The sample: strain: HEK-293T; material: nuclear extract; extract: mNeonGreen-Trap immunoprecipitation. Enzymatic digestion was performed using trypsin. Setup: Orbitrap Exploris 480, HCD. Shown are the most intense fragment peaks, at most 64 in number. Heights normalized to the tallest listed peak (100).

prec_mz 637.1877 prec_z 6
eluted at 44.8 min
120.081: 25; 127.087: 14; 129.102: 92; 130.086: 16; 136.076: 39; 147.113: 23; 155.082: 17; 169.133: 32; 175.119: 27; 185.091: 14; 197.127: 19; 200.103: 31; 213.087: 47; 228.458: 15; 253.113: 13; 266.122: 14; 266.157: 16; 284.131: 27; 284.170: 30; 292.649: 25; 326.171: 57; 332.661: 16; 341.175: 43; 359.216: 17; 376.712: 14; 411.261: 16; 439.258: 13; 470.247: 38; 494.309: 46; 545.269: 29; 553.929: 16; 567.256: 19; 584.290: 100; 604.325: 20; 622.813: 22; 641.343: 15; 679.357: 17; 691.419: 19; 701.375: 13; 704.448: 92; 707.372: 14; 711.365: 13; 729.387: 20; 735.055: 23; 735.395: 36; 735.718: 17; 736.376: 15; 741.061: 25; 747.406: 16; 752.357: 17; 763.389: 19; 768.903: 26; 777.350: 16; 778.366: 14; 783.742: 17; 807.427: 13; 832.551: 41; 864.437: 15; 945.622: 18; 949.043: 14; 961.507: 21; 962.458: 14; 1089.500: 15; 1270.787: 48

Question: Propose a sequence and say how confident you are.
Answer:
  GRQQNPVVNNHIGGKGPPAPTTQAQPDLIKPLPLHK - 99%

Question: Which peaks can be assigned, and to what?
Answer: internal GP-CO = 127.087, y1-H2O = 129.102, y1-NH3 = 130.086, y1 = 147.113, internal GP = 155.082, internal PV-CO = 169.133, internal PD-CO = 185.091, internal PV = 197.127, internal QA = 200.103, internal PD = 213.087, b5-NH3^2 = 284.131, y2 = 284.170, b5^2 = 292.649, internal PDL = 326.171, b6-NH3^2 = 332.661, b6^2 = 341.175, internal PDLI = 439.258, b4 = 470.247, y4 = 494.309, b5-NH3 = 567.256, b5 = 584.290, b11^2 = 622.813, b19^3 = 641.343, b12^2 = 679.357, y12-NH3^2 = 691.419, y6 = 704.448, b21^3 = 707.372, b14^2 = 736.376, b22^3 = 741.061, b7-NH3 = 763.389, b23^3 = 783.742, b24^3 = 807.427, y7 = 832.551, y8 = 945.622, y17^2 = 949.043, b19^2 = 961.507, y11 = 1270.787

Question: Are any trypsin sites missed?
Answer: Missed cleavage count: 2; located after R2 and K15.

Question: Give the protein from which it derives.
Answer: Integrator complex subunit 6 (INTS6, Q9UL03), residues 666 to 701.